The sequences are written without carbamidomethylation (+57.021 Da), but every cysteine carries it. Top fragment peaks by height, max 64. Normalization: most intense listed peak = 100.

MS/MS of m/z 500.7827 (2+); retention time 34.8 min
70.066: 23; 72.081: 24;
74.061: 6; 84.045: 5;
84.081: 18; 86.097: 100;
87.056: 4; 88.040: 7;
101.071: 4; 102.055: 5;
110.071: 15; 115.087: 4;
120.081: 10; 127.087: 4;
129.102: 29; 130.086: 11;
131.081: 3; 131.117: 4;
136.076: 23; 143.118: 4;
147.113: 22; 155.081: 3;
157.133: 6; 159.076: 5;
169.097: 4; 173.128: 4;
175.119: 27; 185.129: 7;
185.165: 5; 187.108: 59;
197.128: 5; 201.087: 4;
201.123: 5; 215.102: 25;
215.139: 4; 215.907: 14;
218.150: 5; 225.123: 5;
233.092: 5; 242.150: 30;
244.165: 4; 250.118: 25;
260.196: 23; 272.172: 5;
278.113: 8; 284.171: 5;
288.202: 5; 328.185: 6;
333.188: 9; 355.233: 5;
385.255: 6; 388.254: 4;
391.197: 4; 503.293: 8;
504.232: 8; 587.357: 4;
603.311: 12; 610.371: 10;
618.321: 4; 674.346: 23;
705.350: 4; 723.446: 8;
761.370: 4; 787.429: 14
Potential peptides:
1) NYIVQVHK - 95%
Mods: none
Chemical formula: C46H73N13O12
Calculated monoisotopic mass: 999.5502 Da
Explained intensity: 42%
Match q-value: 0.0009
Observed mass: 999.551 Da
Order taken from the database: N1-Y2, V4-Q5
Labelled peaks: 147.113 [y1], 284.171 [y2], 610.371 [y5], 723.446 [y6], 278.113 [b2], 391.197 [b3], 618.321 [b5], 129.102 [y1-H2O], 130.086 [y1-NH3], 87.056 [a1], 250.118 [a2], 72.081 [imm V], 84.045 [imm Q-NH3], 84.081 [imm K-NH3], 86.097 [imm L/I], 101.071 [imm Q], 110.071 [imm H], 136.076 [imm Y]
Probably co-isolated: DVIAVNQDK/2 at m/z 501.27, with 215.102 [b2], 328.185 [b3], 603.311 [y5], 674.346 [y6], 787.429 [y7]

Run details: The proteins had been digested by trypsin. Instrument: Q Exactive HF-X; fragmentation: HCD.